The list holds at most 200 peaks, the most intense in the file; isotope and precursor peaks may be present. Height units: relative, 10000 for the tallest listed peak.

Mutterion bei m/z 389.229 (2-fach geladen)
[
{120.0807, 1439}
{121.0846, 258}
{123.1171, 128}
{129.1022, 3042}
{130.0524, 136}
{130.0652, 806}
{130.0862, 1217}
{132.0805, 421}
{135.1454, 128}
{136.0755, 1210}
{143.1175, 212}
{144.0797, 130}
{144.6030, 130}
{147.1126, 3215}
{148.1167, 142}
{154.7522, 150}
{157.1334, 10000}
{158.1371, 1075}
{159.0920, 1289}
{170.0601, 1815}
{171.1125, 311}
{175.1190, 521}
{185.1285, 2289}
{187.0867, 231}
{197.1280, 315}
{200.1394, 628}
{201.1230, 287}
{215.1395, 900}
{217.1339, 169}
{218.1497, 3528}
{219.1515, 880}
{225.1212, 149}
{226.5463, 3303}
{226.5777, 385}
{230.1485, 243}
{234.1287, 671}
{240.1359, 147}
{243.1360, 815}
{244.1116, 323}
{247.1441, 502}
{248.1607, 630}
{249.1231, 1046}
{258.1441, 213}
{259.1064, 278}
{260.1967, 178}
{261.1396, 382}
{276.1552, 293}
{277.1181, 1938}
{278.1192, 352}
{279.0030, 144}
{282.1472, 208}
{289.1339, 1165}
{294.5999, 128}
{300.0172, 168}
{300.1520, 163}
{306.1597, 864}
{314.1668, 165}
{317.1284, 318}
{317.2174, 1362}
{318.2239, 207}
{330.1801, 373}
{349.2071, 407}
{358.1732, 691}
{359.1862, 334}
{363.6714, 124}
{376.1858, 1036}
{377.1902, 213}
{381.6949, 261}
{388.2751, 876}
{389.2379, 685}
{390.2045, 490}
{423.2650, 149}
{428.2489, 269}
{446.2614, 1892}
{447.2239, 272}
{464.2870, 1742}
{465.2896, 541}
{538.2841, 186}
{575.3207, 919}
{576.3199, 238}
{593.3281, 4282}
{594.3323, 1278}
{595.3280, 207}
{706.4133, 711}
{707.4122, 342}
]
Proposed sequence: ALEFVAK
Reliability: confident
PTMs: none
Formula: C37H60N8O10
Explained intensity: 68%
Bonds covered: 6 of 6
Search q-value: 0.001
From protein: Pyruvate formate lyase activating protein-like uncharacterized Fe-S protein (Ferpe_1937, H9UEP3)
Protein's organism: Fervidobacterium pennivorans
Neutral mass: 776.443 Da
Ion assignments: 120.0807 [immonium F], 121.0846 [immonium F isotope], 129.1022 [y1-H2O+], 130.0862 [y1-NH3+], 143.1175 [internal VA-CO], 147.1126 [y1+], 148.1167 [y1+ isotope], 157.1334 [a2+], 158.1371 [a2+ isotope], 171.1125 [internal VA], 185.1285 [b2+], 200.1394 [y2-H2O+], 201.1230 [y2-NH3+], 215.1395 [internal LE-CO], 218.1497 [y2+], 219.1515 [y2+ isotope], 225.1212 [internal LE-H2O], 243.1360 [internal LE], 247.1441 [internal FV], 249.1231 [internal EF-CO], 259.1064 [internal EF-H2O], 277.1181 [internal EF], 278.1192 [internal EF isotope], 314.1668 [b3+], 317.2174 [y3+], 318.2239 [y3+ isotope], 358.1732 [internal EFV-H2O], 376.1858 [internal EFV], 377.1902 [internal EFV isotope], 390.2045 [internal LEF], 447.2239 [internal EFVA], 464.2870 [y4+], 465.2896 [y4+ isotope], 575.3207 [y5-H2O+], 576.3199 [y5-H2O+ isotope], 593.3281 [y5+], 594.3323 [y5+ isotope], 706.4133 [y6+], 707.4122 [y6+ isotope]

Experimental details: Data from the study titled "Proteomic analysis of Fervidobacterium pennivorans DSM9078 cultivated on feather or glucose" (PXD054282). Taxonomy: Fervidobacterium pennivorans DSM 9078. Recorded for this sample: strain: DSM 9078; genome: CP003260. The protease here was trypsin. The instrument in this experiment was Orbitrap Exploris 480.